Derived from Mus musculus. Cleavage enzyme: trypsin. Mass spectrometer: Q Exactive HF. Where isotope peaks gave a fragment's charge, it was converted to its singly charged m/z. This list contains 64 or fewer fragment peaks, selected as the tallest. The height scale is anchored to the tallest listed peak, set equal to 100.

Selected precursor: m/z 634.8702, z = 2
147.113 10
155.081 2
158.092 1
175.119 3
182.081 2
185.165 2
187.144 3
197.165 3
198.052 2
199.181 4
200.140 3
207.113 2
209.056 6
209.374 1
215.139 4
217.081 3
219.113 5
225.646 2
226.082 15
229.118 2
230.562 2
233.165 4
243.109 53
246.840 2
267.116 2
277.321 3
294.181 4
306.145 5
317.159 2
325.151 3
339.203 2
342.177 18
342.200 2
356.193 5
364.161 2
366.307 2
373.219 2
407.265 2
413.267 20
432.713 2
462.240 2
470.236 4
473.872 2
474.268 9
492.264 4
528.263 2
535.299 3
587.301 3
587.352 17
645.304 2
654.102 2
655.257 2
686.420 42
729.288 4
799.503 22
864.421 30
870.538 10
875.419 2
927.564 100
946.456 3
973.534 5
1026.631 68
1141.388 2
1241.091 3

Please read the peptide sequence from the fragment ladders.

The precursor has m/z 634.8702 and charge 2+, which gives a neutral mass of 1267.726 Da.

Beginning at water plus a proton (19.018), read the y ions from the C-terminus:
y1 175.119: +156.101 = R
y3 373.219: +198.100 = maybe P + T; order not shown
y4 474.268: +101.049 = T
y5 587.352: +113.084 = L/I
y6 686.420: +99.068 = V
y7 799.503: +113.083 = L/I
y8 870.538: +71.035 = A
y9 927.564: +57.026 = G
y10 1026.631: +99.067 = V
Delta (MH+ - last y): 242.10 = maybe N + Q; order not shown

b ladder from the N-terminus, baseline proton = 1.007:
b2 243.109: +242.102 = maybe N + Q; order not shown
b3 342.177: +99.068 = V
b ion 470.236: +128.059 = maybe Q, or A + G; order not shown

Putting the steps together: <gap 242.102>VGALVLT<gap 198.100>R. This is not a full sequence. Leu and Ile weigh the same, so both are written L.

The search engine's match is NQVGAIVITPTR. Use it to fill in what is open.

242.102 = NQ (calculated 242.102)
198.100 = PT (calculated 198.100)
Its calculated mass is 1267.725 Da, and the precursor gives 1267.726.

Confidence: near certain, 99%
Labelled peaks: 175.119 y1; 373.219 y3; 474.268 y4; 587.352 y5; 686.420 y6; 799.503 y7; 870.538 y8; 927.564 y9; 1026.631 y10; 243.109 b2; 342.177 b3; 470.236 b5; 158.092 y1-17; 356.193 y3-17; 226.082 b2-17; 325.151 b3-17; 187.144 int(IT-28); 215.139 int(IT)